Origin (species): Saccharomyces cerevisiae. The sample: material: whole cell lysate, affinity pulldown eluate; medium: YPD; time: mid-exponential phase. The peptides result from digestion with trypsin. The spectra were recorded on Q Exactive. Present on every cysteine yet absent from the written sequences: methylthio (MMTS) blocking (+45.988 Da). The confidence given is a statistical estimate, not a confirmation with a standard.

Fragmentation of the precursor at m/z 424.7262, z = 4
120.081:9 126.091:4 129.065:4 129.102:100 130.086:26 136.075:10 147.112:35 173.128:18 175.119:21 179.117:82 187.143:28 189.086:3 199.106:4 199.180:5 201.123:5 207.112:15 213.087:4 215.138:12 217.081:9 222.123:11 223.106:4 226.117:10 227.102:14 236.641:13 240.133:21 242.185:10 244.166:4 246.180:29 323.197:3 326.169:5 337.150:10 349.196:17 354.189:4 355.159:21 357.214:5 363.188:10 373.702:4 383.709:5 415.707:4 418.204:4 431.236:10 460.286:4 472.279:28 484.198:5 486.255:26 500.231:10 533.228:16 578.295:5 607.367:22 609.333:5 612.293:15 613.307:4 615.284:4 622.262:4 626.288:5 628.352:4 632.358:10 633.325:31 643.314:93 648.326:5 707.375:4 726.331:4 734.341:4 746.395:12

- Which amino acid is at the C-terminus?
  Lysine, i.e. K.

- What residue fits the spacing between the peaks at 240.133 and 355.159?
  The two peaks differ by 115.026; this matches aspartate (D), residue mass 115.027.

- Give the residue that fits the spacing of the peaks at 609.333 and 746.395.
  With a residue mass of 137.059, histidine (H) matches the gap of 137.062.

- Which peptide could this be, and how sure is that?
  - [Gln->pyro-Glu]-QKDEKLPQHHPEVK [0.99]

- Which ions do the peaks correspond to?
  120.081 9 ?
126.091 4 ?
129.065 4 ?
129.102 100 y1-H2O+
130.086 26 y1-NH3+
136.075 10 ?
147.112 35 y1+
173.128 18 ?
175.119 21 ?
179.117 82 ?
187.143 28 ?
189.086 3 ?
199.106 4 ?
199.180 5 ?
201.123 5 ?
207.112 15 ?
213.087 4 ?
215.138 12 ?
217.081 9 ?
222.123 11 b2-H2O+
223.106 4 b2-NH3+
226.117 10 ?
227.102 14 ?
236.641 13 y4++
240.133 21 b2+
242.185 10 ?
244.166 4 ?
246.180 29 y2+
323.197 3 ?
326.169 5 int(PEV)
337.150 10 b3-H2O+
349.196 17 ?
354.189 4 b6-H2O++
355.159 21 b3+
357.214 5 y3-H2O+
363.188 10 b6++
373.702 4 y6++
383.709 5 ?
415.707 4 ?
418.204 4 ?
431.236 10 ?
460.286 4 ?
472.279 28 y4+
484.198 5 b4+
486.255 26 y8++
500.231 10 int(PQHH)
533.228 16 ?
578.295 5 ?
607.367 22 ?
609.333 5 y5+
612.293 15 b5+
613.307 4 ?
615.284 4 ?
622.262 4 ?
626.288 5 ?
628.352 4 ?
632.358 10 ?
633.325 31 ?
643.314 93 ?
648.326 5 ?
707.375 4 b6-H2O+
726.331 4 int(PQHHPE)
734.341 4 ?
746.395 12 y6+

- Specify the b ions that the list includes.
  b2, b3, b4, b5 and b6.

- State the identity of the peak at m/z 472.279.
  m/z 472.279: y4+, the last 4 residues (PEVK), charge 1+.